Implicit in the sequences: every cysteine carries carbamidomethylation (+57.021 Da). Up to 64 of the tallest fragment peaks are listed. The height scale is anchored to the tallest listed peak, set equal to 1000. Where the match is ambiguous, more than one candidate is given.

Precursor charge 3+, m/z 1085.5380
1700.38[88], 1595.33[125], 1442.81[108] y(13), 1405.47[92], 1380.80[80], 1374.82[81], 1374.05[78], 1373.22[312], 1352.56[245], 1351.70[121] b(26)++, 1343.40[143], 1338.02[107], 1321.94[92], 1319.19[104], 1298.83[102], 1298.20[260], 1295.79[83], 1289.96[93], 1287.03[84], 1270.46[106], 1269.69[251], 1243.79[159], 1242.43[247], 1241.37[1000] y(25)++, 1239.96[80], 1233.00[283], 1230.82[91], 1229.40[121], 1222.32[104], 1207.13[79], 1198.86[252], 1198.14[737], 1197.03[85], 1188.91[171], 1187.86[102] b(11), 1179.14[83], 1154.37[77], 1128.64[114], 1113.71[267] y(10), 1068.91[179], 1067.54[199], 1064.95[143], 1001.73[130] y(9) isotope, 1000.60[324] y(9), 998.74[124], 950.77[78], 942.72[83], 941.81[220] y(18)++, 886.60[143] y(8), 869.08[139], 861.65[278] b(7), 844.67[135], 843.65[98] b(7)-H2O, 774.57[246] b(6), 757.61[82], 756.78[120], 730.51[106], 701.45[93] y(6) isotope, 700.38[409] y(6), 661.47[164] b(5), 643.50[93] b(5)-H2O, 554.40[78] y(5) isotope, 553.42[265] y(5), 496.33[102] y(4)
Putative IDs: {"LFWTLLSPN[+0.9840]GGGEPTGALAEEINSVFGSFDK": 0.70, "another sequence or form": 0.30}
Observed mass: 3253.592 Da

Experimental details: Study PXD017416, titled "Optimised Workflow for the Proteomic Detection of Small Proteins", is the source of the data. Sample source (organism): Bacillus subtilis subsp. subtilis str. 168. Sample conditions: strain: 168 trp+; material: cells; extract: trypsin digest; method: LTQ Orbitrap Elite, CID. The digesting enzyme was trypsin. The experiment used CID for fragmentation. MS2 resolution: low (0.5 m/z tolerance).